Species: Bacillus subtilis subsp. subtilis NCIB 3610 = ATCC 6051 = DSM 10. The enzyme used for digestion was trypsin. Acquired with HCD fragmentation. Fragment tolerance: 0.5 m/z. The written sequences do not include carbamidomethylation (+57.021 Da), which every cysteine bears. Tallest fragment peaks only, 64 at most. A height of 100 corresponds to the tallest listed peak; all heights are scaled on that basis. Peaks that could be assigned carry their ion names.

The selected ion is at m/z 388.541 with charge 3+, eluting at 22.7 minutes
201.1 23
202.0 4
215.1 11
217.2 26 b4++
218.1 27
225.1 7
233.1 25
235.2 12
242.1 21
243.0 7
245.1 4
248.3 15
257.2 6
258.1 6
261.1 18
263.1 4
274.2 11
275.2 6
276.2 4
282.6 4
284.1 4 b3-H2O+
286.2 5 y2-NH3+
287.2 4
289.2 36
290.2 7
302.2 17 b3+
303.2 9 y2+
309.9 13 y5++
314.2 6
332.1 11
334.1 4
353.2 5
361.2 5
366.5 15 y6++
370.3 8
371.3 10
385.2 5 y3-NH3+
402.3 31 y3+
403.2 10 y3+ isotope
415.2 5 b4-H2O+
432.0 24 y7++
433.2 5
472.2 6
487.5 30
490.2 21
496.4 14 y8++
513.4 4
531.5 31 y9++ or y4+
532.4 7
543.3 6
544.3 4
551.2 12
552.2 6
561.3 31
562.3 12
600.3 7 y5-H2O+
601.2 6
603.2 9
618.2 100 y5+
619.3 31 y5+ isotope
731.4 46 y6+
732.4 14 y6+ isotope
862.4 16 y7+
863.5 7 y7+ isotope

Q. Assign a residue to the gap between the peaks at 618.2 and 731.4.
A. The distance between the peaks is 113.2, which fits the residue mass of leucine or isoleucine (L/I), 113.1.

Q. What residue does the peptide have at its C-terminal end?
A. K = lysine.

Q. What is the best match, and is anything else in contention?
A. TAEMISEVRK 0.99